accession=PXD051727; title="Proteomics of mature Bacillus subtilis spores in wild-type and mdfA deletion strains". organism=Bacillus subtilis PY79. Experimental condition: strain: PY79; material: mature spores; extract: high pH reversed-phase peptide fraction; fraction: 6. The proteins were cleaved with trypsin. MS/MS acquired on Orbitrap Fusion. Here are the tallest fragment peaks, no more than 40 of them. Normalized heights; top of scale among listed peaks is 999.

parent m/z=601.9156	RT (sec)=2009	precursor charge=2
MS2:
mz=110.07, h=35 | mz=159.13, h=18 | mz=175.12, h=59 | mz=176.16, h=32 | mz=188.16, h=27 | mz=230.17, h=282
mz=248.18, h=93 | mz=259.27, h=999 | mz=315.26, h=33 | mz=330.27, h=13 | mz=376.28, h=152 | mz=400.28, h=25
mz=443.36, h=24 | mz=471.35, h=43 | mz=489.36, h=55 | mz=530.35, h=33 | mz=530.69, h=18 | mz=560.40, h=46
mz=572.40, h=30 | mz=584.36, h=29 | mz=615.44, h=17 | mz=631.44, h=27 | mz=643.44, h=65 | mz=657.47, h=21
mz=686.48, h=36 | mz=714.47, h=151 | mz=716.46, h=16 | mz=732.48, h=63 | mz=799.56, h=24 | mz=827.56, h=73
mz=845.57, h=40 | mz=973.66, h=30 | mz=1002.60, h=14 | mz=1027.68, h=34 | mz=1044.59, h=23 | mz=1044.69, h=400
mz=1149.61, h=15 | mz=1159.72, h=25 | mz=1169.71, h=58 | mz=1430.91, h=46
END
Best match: K[TMT6plex]LTAAIK[TMT6plex], 75%; [TMT6plex]-KLTAAIK[TMT6plex], 20%
Too few site-determining ions to place the modification firmly.
Source protein: Small ribosomal subunit protein bS18 (rpsR, P21475)
Residues: 59-65
Organism: Bacillus subtilis
Observed mass: 1201.817 Da
Annotated peaks (best match): {"230.17": "whole tag", "330.27": "a1", "376.28": "y1", "443.36": "a2", "471.35": "b2", "489.36": "y2", "560.40": "y3", "572.40": "b3", "615.44": "a4", "631.44": "y4", "643.44": "b4", "686.48": "a5", "714.47": "b5", "732.48": "y5", "799.56": "a6", "827.56": "b6", "845.57": "y6"}